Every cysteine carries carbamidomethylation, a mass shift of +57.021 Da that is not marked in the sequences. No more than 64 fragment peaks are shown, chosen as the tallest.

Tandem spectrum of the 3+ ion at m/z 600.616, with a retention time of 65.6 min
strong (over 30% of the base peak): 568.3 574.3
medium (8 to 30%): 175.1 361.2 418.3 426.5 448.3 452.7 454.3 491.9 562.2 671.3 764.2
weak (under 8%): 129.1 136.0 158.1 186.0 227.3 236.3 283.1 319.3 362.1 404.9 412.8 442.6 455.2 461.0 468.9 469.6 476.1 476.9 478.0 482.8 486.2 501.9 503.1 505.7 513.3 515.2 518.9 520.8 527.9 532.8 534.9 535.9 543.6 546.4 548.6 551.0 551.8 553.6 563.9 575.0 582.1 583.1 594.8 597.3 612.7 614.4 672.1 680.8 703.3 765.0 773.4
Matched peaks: y(3)+ = 361.2; y(1)+ = 175.1; b(12)-H3PO4++ = 671.3; b(4)-NH3+ = 454.3; b(12)-H3PO4+++ = 448.3; y(6)+ = 703.3; b(6)-H3PO4++ = 319.3; y(3)+ iso1 = 362.1
Proposed peptide: GTRRPS[Phospho]NTFNLDADR
Conf.: 50%
Other candidates: GT[Phospho]RRPSNTFNLDADR (30%); GTRRPSNT[Phospho]FNLDADR (20%)
The site of the modification is ambiguous.
Protein: Low-affinity phosphate transporter PHO91 (PHO91, P27514)
Protein positions: 290-304
Precursor neutral mass: 1798.826 Da

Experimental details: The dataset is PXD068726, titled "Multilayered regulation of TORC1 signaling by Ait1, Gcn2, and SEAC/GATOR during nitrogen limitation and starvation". Sampled organism(s): Saccharomyces cerevisiae. Digestion protease: trypsin. Instrument = Orbitrap Fusion Lumos. Low-resolution MS/MS; allow 0.5 m/z on fragment masses.